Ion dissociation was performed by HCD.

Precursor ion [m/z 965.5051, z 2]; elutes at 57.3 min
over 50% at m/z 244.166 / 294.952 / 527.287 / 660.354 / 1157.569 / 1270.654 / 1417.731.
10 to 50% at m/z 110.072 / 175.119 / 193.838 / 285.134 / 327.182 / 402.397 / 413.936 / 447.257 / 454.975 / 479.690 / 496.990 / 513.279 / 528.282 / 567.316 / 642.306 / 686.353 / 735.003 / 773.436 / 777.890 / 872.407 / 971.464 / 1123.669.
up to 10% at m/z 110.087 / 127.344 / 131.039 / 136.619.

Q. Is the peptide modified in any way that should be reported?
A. No, none to report.

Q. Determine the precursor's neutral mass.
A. The calculation (m/z − 1.00728) × 2 returns 1928.996 Da.

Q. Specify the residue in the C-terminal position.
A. Residue: lysine (K).

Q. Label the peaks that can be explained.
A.
244.166 → y2
527.287 → y5
642.306 → y6
872.407 → y8
971.464 → y9
1157.569 → y11
1270.654 → y12
1417.731 → y13
777.890 → y14++
513.279 → b4
660.354 → b5
773.436 → b6
285.134 → int. HF
110.072 → immonium H

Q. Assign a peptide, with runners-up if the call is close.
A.
  VYLHFLSVVTEDGPEPK (0.99)

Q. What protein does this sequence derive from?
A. Zinc finger protein 232 (ZNF232, Q9UNY5), residues 211 to 227.

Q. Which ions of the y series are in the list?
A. y2, y5, y6, y8, y9, y11, y12, y13 and y14.

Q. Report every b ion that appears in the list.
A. b4, b5 and b6.